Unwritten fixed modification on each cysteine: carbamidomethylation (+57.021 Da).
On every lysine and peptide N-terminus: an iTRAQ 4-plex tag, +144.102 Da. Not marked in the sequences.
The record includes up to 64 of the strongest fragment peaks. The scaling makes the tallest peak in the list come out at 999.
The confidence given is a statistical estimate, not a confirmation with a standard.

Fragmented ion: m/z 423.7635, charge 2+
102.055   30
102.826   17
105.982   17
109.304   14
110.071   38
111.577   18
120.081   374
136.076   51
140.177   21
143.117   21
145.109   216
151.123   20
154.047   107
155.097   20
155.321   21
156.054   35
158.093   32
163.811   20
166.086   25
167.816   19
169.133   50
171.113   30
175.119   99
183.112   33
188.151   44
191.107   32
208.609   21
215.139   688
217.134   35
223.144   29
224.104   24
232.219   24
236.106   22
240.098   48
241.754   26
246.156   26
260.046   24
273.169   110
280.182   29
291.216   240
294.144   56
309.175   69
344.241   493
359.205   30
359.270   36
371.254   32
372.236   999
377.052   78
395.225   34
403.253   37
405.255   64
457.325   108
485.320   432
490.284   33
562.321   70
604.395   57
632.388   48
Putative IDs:
  AGVIFPV [weak]
Neutral mass: 845.512 Da
Labelled peaks:
m/z 215.139: y2
m/z 273.169: b2
m/z 372.236: b3
m/z 485.320: b4
m/z 632.388: b5
m/z 188.151: a1
m/z 344.241: a3
m/z 457.325: a4
m/z 604.395: a5
m/z 120.081: imm F
m/z 145.109: intact tag

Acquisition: The origin of the sample is Mus musculus. Recorded for this sample: material: sperm; itraq mix: Cmtm4 knockout and wild type. Enzyme: trypsin. Source instrument: Q Exactive.